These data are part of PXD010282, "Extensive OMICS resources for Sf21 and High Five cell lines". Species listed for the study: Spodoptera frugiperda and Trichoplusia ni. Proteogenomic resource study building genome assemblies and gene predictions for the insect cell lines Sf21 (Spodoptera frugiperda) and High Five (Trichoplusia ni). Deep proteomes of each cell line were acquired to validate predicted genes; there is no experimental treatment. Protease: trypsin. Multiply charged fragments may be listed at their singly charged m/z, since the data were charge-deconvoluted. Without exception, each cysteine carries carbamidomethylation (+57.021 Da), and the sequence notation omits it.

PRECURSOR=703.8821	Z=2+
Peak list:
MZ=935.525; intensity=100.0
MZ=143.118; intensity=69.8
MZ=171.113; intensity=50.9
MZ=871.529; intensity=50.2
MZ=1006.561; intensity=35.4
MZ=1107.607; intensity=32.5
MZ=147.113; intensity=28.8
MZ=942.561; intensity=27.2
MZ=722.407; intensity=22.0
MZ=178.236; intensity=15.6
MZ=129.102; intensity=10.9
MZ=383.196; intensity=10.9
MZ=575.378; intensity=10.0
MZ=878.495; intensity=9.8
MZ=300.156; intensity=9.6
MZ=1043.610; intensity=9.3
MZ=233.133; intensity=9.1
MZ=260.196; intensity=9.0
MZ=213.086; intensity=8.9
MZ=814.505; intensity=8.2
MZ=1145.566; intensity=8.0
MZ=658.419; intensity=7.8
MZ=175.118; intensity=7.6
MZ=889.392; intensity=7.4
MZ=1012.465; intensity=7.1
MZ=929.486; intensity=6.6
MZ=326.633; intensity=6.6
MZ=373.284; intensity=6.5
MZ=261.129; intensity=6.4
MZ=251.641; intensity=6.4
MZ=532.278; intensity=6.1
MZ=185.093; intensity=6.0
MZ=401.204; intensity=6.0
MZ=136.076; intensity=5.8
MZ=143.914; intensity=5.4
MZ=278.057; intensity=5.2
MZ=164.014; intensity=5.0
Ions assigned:
  129.102 y1-H2O+
  143.118 a2+
  147.113 y1+
  171.113 b2+
  260.196 y2+
  300.156 b3+
  373.284 y3+
  383.196 b4-H2O+
  401.204 b4+
  575.378 y5+
  722.407 y6+
  814.505 y8-CH4SO+
  871.529 y9-CH4SO+
  878.495 y8+
  935.525 y9+
  942.561 y10-CH4SO+
  1006.561 y10+
  1043.610 y11-CH4SO+
  1107.607 y11+
Top candidate: GIETAGGVM(+15.99)TTLIK (prob. 0.99)
Mass error: +0.7 ppm | Matched intensity: 79% | Cleavages seen: 10 of 13 | Precursor neutral mass: 1405.750 Da | Peptide ends: one end was not made by the enzyme